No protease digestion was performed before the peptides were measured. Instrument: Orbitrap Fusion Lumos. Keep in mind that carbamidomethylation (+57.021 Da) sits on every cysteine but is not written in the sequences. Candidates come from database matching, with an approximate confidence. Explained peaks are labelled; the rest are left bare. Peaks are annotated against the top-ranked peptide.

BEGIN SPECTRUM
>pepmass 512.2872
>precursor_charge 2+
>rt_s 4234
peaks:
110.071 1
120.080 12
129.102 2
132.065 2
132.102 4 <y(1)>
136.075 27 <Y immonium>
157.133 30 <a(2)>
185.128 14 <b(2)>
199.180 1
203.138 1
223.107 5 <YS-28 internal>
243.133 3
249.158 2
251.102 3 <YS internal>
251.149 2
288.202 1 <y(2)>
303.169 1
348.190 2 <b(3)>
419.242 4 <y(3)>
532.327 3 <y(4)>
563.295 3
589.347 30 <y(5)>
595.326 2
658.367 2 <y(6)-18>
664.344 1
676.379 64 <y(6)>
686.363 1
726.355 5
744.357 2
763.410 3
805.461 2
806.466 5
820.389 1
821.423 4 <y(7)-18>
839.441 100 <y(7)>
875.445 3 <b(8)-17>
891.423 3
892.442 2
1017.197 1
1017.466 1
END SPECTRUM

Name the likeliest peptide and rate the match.
ALYSGLMRL (confidence 99%)